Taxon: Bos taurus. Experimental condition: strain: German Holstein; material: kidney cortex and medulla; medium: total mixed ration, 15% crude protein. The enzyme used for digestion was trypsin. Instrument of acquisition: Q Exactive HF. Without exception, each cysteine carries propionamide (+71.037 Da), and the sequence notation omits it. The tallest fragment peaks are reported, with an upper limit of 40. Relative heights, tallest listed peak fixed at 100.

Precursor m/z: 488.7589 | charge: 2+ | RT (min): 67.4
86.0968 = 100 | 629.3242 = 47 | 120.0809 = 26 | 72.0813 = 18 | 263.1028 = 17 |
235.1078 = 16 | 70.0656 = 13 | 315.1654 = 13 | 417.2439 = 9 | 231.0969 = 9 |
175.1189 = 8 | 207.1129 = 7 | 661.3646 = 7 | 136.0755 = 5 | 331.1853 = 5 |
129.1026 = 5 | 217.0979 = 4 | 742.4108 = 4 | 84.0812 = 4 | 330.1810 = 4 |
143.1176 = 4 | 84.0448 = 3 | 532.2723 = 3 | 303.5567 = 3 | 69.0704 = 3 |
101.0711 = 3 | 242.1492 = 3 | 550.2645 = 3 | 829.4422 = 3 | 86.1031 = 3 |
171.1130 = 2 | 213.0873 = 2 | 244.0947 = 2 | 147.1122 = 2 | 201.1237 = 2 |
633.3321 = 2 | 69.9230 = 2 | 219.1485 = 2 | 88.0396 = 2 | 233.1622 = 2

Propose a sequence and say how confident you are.
FSIPDLER - 99%

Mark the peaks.
y1 = 175.12 | y3 = 417.24 | y4 = 532.27 | y5 = 629.32 | y5^2+ = 315.17 | y6 = 742.41 | y7 = 829.44 | b2 = 235.11 | b2-18 = 217.10 | b3-18 = 330.18 | a2 = 207.11 | int. SI = 201.12 | int. PD = 213.09 | P immonium = 70.07 | E-18 immonium = 84.04 | L/I immonium = 86.10 | D immonium = 88.04 | F immonium = 120.08

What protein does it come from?
Protein DPCD (DPCD, Q24K21), residues 140 to 147.